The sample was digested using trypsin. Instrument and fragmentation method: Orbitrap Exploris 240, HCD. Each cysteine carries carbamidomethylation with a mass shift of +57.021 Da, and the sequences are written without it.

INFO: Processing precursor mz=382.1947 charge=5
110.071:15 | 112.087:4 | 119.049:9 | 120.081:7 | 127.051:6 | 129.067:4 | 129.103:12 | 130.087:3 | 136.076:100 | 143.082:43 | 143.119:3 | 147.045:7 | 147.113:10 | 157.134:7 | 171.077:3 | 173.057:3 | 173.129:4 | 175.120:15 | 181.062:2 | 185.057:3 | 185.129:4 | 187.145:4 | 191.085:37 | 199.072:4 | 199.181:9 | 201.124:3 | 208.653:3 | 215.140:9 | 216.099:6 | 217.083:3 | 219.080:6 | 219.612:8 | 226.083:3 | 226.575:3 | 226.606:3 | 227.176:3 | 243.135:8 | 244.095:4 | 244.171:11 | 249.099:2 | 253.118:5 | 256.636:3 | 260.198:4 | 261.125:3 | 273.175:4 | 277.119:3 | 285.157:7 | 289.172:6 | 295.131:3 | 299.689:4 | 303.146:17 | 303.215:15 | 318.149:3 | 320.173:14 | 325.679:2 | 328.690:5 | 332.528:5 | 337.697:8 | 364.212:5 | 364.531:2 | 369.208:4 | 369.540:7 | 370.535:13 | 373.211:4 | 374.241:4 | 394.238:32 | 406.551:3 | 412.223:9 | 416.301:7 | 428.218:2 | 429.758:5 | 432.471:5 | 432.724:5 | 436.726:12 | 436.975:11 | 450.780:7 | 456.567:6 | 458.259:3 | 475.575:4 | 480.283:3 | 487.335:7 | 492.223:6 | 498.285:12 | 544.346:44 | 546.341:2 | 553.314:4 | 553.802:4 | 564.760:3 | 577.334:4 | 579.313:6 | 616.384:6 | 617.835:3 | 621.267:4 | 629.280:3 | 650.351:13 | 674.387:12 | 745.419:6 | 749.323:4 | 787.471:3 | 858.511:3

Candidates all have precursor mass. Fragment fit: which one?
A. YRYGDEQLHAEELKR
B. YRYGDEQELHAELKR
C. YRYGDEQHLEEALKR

Which one? C, YRYGDEQHLEEALKR. Matched b and y ions by option: 14 for A, 11 for B and 16 for C.

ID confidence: 0.99
Identified fragments:
110.071	imm H
112.087	imm R-NH3
136.076	imm Y
175.120	y1
208.653	y3^2+
244.171	y4^2+
299.689	y5-H2O^2+
303.146	b2-NH3
303.215	y2
320.173	b2
332.528	y8^3+
364.212	y6-H2O^2+
373.211	y6^2+
416.301	y3
429.758	y7^2+
456.567	y11^3+
475.575	y12^3+
487.335	y4
492.223	internal RYGD
498.285	y8^2+
553.314	y9-H2O^2+
553.802	y9-NH3^2+
616.384	y5
617.835	y10-H2O^2+
745.419	y6
858.511	y7